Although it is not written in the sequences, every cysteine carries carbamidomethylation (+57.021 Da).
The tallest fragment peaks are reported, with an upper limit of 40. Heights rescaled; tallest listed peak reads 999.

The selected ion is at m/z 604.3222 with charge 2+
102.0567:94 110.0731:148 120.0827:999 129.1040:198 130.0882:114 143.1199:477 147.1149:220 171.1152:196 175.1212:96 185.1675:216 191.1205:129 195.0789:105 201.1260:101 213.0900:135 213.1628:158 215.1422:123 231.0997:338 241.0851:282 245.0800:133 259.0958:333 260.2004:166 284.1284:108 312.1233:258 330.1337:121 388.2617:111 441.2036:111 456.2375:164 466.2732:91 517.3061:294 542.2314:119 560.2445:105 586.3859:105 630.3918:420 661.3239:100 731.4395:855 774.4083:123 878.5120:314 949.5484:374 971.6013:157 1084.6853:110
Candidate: EEAFTLEQLK (confidence 99%)
Modifications: none | Elemental formula: C54H86N12O19 | Theoretical neutral mass: 1206.6132 Da | Explained intensity: 66% | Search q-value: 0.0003 | Precursor neutral mass: 1206.630 Da | Stretches of unproven order: none
Fragment annotation: y1 +K = 147.1149, y2 +L = 260.2004, y3 +Q = 388.2617, y4 +E = 517.3061, y5 +L = 630.3918, y6 +T = 731.4395, y7 +F = 878.5120, y8 +A = 949.5484, b2 +EE = 259.0958, b3 +A = 330.1337, y1-H2O = 129.1040, y1-NH3 = 130.0882, y8-H2O++ = 466.2732, b2-H2O = 241.0851, b3-H2O = 312.1233, b5-H2O = 560.2445, a1 = 102.0567, a2 = 231.0997, int. TL = 215.1422, Imm-F = 120.0827

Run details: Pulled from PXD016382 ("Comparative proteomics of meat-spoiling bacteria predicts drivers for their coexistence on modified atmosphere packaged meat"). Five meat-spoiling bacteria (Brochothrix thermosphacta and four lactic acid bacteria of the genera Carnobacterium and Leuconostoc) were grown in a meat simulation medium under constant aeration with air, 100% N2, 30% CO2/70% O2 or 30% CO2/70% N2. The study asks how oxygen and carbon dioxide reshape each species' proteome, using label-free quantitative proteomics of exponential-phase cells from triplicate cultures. Experimental condition: material: bacterial cells; medium: meat simulation medium; time: exponential growth phase. The protease here was trypsin. Instrument = Q Exactive HF-X; fragmentation = HCD.